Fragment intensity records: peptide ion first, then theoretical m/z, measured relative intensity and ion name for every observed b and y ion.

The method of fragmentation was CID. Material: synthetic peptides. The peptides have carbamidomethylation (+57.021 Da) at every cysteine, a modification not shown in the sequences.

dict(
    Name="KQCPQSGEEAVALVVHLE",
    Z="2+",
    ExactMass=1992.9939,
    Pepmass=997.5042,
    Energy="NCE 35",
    peakList=[
    (398.203, 7, "y3"),
    (417.191, 4, "b3"),
    (497.272, 4, "y4"),
    (514.244, 2, "b4"),
    (540.308, 1, "y10²⁺"),
    (558.243, 1, "b10²⁺"),
    (596.340, 4, "y5"),
    (633.340, 4, "y12²⁺"),
    (642.303, 4, "b5"),
    (643.296, 4, "b12²⁺"),
    (709.424, 3, "y6"),
    (729.335, 3, "b6"),
    (749.372, 6, "b14²⁺"),
    (780.461, 14, "y7"),
    (786.356, 5, "b7"),
    (789.412, 7, "y15²⁺"),
    (798.906, 7, "b15²⁺"),
    (867.436, 42, "b16²⁺"),
    (869.427, 9, "y16²⁺"),
    (879.530, 6, "y8"),
    (915.399, 19, "b8"),
    (923.978, 100, "b17²⁺"),
    (933.457, 18, "y17²⁺"),
    (950.567, 6, "y9"),
    (1044.442, 2, "b9"),
    (1079.609, 3, "y10"),
    (1115.479, 3, "b10"),
    (1208.652, 1, "y11"),
    (1214.547, 7, "b11"),
    (1265.674, 5, "y12"),
    (1285.584, 4, "b12"),
    (1352.706, 4, "y13"),
    (1398.668, 6, "b13"),
    (1480.764, 1, "y14"),
    (1497.737, 11, "b14"),
    (1577.817, 5, "y15"),
    (1596.805, 15, "b15"),
    (1733.864, 1, "b16"),
    (1737.848, 2, "y16")
]
)

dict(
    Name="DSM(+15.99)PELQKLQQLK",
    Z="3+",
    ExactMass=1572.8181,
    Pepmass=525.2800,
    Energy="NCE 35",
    peakList=[
    (203.066, 2, "b2"),
    (260.197, 1, "y2"),
    (315.203, 2, "y5²⁺"),
    (350.102, 9, "b3"),
    (379.250, 2, "y6²⁺"),
    (388.255, 1, "y3"),
    (443.279, 2, "y7²⁺"),
    (447.154, 1, "b4"),
    (473.221, 1, "b8²⁺"),
    (499.821, 6, "y8²⁺"),
    (516.314, 8, "y4"),
    (529.763, 1, "b9²⁺"),
    (564.343, 1, "y9²⁺"),
    (576.197, 1, "b5"),
    (612.869, 100, "y10²⁺"),
    (629.398, 2, "y5"),
    (686.387, 28, "y11²⁺"),
    (689.281, 1, "b6"),
    (714.364, 1, "b12²⁺"),
    (729.903, 1, "y12²⁺"),
    (757.493, 1, "y6"),
    (817.340, 1, "b7"),
    (885.552, 1, "y7"),
    (945.435, 1, "b8"),
    (998.636, 1, "y8"),
    (1127.678, 1, "y9"),
    (1186.577, 1, "b10")
]
)

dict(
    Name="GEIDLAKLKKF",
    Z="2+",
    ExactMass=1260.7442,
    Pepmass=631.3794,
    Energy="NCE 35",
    peakList=[
    (187.071, 1, "b2"),
    (294.181, 3, "y2"),
    (300.155, 1, "b3"),
    (332.231, 1, "y5²⁺"),
    (364.203, 1, "b7²⁺"),
    (415.182, 2, "b4"),
    (422.276, 1, "y3"),
    (424.292, 1, "y7²⁺"),
    (481.805, 2, "y8²⁺"),
    (528.266, 1, "b5"),
    (535.360, 3, "y4"),
    (538.347, 6, "y9²⁺"),
    (548.840, 11, "b10²⁺"),
    (599.304, 2, "b6"),
    (602.869, 100, "y10²⁺"),
    (663.455, 2, "y5"),
    (727.398, 2, "b7"),
    (734.492, 3, "y6"),
    (840.483, 5, "b8"),
    (847.576, 3, "y7"),
    (962.603, 4, "y8"),
    (968.578, 5, "b9"),
    (1075.687, 1, "y9"),
    (1096.672, 1, "b10"),
    (1204.730, 1, "y10")
]
)

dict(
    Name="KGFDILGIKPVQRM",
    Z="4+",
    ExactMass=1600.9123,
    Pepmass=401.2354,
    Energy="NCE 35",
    peakList=[
    (150.058, 1, "y1"),
    (167.100, 1, "b3²⁺"),
    (186.124, 1, "b2"),
    (224.613, 1, "b4²⁺"),
    (253.483, 1, "y6³⁺"),
    (267.147, 9, "y4²⁺"),
    (281.155, 4, "b5²⁺"),
    (291.178, 1, "y7³⁺"),
    (306.159, 1, "y2"),
    (310.185, 14, "y8³⁺"),
    (315.673, 2, "y5²⁺"),
    (324.867, 1, "b9³⁺"),
    (333.192, 2, "b3"),
    (337.697, 28, "b6²⁺"),
    (357.218, 1, "b10³⁺"),
    (366.208, 1, "b7²⁺"),
    (379.721, 7, "y6²⁺"),
    (385.574, 2, "y10³⁺"),
    (390.241, 1, "b11³⁺"),
    (422.750, 1, "b8²⁺"),
    (423.916, 1, "y11³⁺"),
    (432.927, 1, "b12³⁺"),
    (434.218, 1, "y3"),
    (448.219, 20, "b4"),
    (484.961, 1, "b13³⁺"),
    (486.797, 1, "b9²⁺"),
    (491.946, 1, "y13³⁺"),
    (521.315, 45, "y9²⁺"),
    (533.286, 1, "y4"),
    (561.303, 100, "b5"),
    (577.858, 1, "y10²⁺"),
    (584.858, 1, "b11²⁺"),
    (630.339, 2, "y5"),
    (635.371, 1, "y11²⁺"),
    (674.387, 4, "b6"),
    (731.409, 1, "b7"),
    (758.434, 1, "y6"),
    (844.493, 1, "b8"),
    (871.518, 1, "y7")
]
)

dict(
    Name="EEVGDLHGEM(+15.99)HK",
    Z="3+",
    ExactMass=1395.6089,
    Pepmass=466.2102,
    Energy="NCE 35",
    peakList=[
    (147.113, 1, "y1"),
    (216.107, 1, "y3²⁺"),
    (259.092, 1, "b2"),
    (280.628, 1, "y4²⁺"),
    (284.172, 1, "y2"),
    (309.139, 1, "y5²⁺"),
    (358.161, 1, "b3"),
    (377.669, 2, "y6²⁺"),
    (390.680, 1, "b7²⁺"),
    (431.207, 1, "y3"),
    (434.211, 16, "y7²⁺"),
    (483.712, 1, "b9²⁺"),
    (491.724, 9, "y8²⁺"),
    (520.235, 100, "y9²⁺"),
    (530.209, 1, "b5"),
    (557.229, 1, "b10²⁺"),
    (569.769, 22, "y10²⁺"),
    (617.271, 1, "y5"),
    (625.759, 1, "b11²⁺"),
    (634.290, 1, "y11²⁺"),
    (643.293, 1, "b6"),
    (754.330, 1, "y6"),
    (780.352, 1, "b7"),
    (837.374, 1, "b8"),
    (867.414, 1, "y7")
]
)

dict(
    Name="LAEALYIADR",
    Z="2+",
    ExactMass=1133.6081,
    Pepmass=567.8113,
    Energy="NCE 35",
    peakList=[
    (175.119, 3, "y1"),
    (185.128, 9, "b2"),
    (290.146, 27, "y2"),
    (314.171, 9, "b3"),
    (319.169, 1, "y5²⁺"),
    (361.183, 33, "y3"),
    (375.711, 1, "y6²⁺"),
    (385.208, 20, "b4"),
    (411.229, 1, "y7²⁺"),
    (474.267, 44, "y4"),
    (475.751, 15, "y8²⁺"),
    (498.292, 58, "b5"),
    (511.269, 1, "y9²⁺"),
    (637.330, 100, "y5"),
    (661.356, 30, "b6"),
    (750.414, 27, "y6"),
    (774.440, 22, "b7"),
    (821.452, 22, "y7"),
    (845.477, 24, "b8"),
    (950.494, 28, "y8"),
    (960.504, 3, "b9"),
    (1021.531, 3, "y9")
]
)

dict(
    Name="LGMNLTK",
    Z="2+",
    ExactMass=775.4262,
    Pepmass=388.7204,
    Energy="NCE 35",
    peakList=[
    (147.113, 6, "y1"),
    (171.113, 18, "b2"),
    (248.160, 10, "y2"),
    (302.153, 2, "b3"),
    (303.668, 5, "y5²⁺"),
    (332.178, 1, "y6²⁺"),
    (361.245, 5, "y3"),
    (416.196, 2, "b4"),
    (475.287, 19, "y4"),
    (529.280, 4, "b5"),
    (606.328, 67, "y5"),
    (630.328, 5, "b6"),
    (663.349, 100, "y6")
]
)

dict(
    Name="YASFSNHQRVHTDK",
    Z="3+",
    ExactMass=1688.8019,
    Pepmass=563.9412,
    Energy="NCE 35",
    peakList=[
    (235.108, 8, "b2"),
    (250.627, 1, "y4²⁺"),
    (262.140, 1, "y2"),
    (300.161, 1, "y5²⁺"),
    (322.140, 2, "b3"),
    (363.187, 1, "y3"),
    (378.212, 1, "y6²⁺"),
    (404.175, 1, "b7²⁺"),
    (442.241, 1, "y7²⁺"),
    (468.204, 1, "b8²⁺"),
    (469.208, 1, "b4"),
    (500.246, 1, "y4"),
    (546.255, 4, "b9²⁺"),
    (556.240, 1, "b5"),
    (595.789, 1, "b10²⁺"),
    (599.315, 1, "y5"),
    (664.318, 3, "b11²⁺"),
    (670.283, 1, "b6"),
    (684.842, 14, "y11²⁺"),
    (714.842, 1, "b12²⁺"),
    (728.358, 100, "y12²⁺"),
    (755.416, 4, "y6"),
    (763.877, 22, "y13²⁺"),
    (772.355, 12, "b13²⁺"),
    (807.342, 1, "b7"),
    (883.474, 1, "y7"),
    (935.401, 1, "b8"),
    (1020.533, 1, "y8"),
    (1091.502, 1, "b9"),
    (1190.570, 1, "b10"),
    (1327.629, 1, "b11")
]
)

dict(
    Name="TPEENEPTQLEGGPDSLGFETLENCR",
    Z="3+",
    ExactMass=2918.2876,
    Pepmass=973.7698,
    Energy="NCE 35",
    peakList=[
    (328.150, 3, "b3"),
    (335.150, 8, "y2"),
    (346.163, 4, "y5²⁺"),
    (449.193, 36, "y3"),
    (457.193, 21, "b4"),
    (461.208, 5, "y7²⁺"),
    (534.743, 11, "y8²⁺"),
    (563.253, 9, "y9²⁺"),
    (571.236, 10, "b5"),
    (578.235, 56, "y4"),
    (619.795, 9, "y10²⁺"),
    (663.311, 3, "y11²⁺"),
    (691.319, 36, "y5"),
    (700.278, 63, "b6"),
    (720.825, 11, "y12²⁺"),
    (769.351, 18, "y13²⁺"),
    (792.367, 43, "y6"),
    (797.862, 57, "y14²⁺"),
    (826.373, 66, "y15²⁺"),
    (890.894, 45, "y16²⁺"),
    (898.379, 41, "b8"),
    (921.409, 55, "y7"),
    (947.436, 48, "y17²⁺"),
    (1011.465, 20, "y18²⁺"),
    (1026.438, 43, "b9"),
    (1061.989, 19, "y19²⁺"),
    (1068.478, 35, "y8"),
    (1110.516, 42, "y20²⁺"),
    (1125.499, 100, "y9"),
    (1139.521, 42, "b10"),
    (1232.058, 12, "y22²⁺"),
    (1238.583, 23, "y10"),
    (1268.564, 77, "b11"),
    (1325.586, 42, "b12"),
    (1325.615, 42, "y11"),
    (1361.101, 14, "y24²⁺"),
    (1382.607, 23, "b13"),
    (1409.627, 5, "y25²⁺"),
    (1440.642, 5, "y12"),
    (1479.660, 1, "b14"),
    (1537.695, 10, "y13"),
    (1594.687, 4, "b15"),
    (1594.717, 4, "y14"),
    (1651.738, 1, "y15"),
    (1681.719, 10, "b16"),
    (1780.781, 4, "y16"),
    (1794.803, 8, "b17")
]
)

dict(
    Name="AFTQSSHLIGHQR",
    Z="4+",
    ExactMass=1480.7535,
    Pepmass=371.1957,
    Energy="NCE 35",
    peakList=[
    (147.417, 1, "y3³⁺"),
    (152.092, 1, "y2²⁺"),
    (175.119, 1, "y1"),
    (204.119, 1, "y5³⁺"),
    (219.113, 10, "b2"),
    (241.814, 1, "y6³⁺"),
    (249.133, 1, "y4²⁺"),
    (287.500, 2, "y7³⁺"),
    (303.178, 2, "y2"),
    (305.675, 2, "y5²⁺"),
    (320.160, 1, "b3"),
    (345.521, 3, "y9³⁺"),
    (380.175, 1, "b7²⁺"),
    (388.207, 5, "y10³⁺"),
    (393.868, 1, "b11³⁺"),
    (421.890, 100, "y11³⁺"),
    (430.746, 2, "y7²⁺"),
    (436.555, 1, "b12³⁺"),
    (436.717, 1, "b8²⁺"),
    (440.236, 1, "y3"),
    (448.219, 1, "b4"),
    (470.913, 8, "y12³⁺"),
    (474.262, 1, "y8²⁺"),
    (493.259, 1, "b9²⁺"),
    (497.258, 2, "y4"),
    (517.778, 6, "y9²⁺"),
    (521.769, 1, "b10²⁺"),
    (535.251, 1, "b5"),
    (581.807, 2, "y10²⁺"),
    (610.342, 1, "y5"),
    (622.283, 1, "b6"),
    (632.331, 1, "y11²⁺"),
    (654.328, 1, "b12²⁺"),
    (723.426, 1, "y6"),
    (759.342, 1, "b7"),
    (860.485, 1, "y7"),
    (947.517, 1, "y8")
]
)